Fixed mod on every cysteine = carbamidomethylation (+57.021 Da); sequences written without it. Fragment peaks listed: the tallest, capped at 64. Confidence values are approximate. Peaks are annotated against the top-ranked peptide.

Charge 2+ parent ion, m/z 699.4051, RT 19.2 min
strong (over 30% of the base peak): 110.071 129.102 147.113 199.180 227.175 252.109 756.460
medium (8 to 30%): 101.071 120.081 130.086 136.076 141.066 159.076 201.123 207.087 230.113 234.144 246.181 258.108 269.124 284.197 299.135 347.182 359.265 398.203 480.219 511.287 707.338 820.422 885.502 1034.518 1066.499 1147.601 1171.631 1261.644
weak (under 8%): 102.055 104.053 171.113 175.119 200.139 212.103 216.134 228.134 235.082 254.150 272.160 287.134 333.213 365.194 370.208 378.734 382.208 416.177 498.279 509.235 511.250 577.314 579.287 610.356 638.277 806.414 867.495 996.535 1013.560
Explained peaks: 147.113 (y1 +K) | 246.181 (y2 +V) | 359.265 (y3 +I) | 756.460 (y7) | 378.734 (y7²⁺) | 885.502 (y8 +E) | 1013.560 (y9 +Q) | 1171.631 (y11 +GT) | 227.175 (b2 +IL) | 284.197 (b3 +G) | 129.102 (y1-H2O) | 130.086 (y1-NH3) | 867.495 (y8-H2O) | 996.535 (y9-NH3) | 498.279 (y9-H2O²⁺) | 577.314 (y11-H2O²⁺) | 199.180 (a2) | 141.066 (int(GT-H2O)) | 159.076 (int(GT)) | 171.113 (int(LG)) | 212.103 (int(TQ-H2O)) | 230.113 (int(TQ)) | 254.150 (int(LGT-H2O)) | 258.108 (int(QE)) | 269.124 (int(GTQ-H2O)) | 272.160 (int(LGT)) | 287.134 (int(GTQ)) | 299.135 (int(PSN)) | 398.203 (int(PSNV)) | 416.177 (int(GTQE)) | 511.287 (int(PSNVI)) | 610.356 (int(PSNVIV)) | 101.071 (Imm-Q) | 102.055 (Imm-E)
ID: ILGTQEPSNVIVK
Match confidence: firm
Competing matches: nothing close
Calculated monoisotopic mass: 1396.7926 Da
Cleavages seen: 8 of 12
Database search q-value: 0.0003
Observed mass: 1396.796 Da
Residues the ladder does not order: P7-V10

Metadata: Proteins were proteolysed with trypsin. Fragmentation was carried out by HCD, with Q Exactive as the instrument.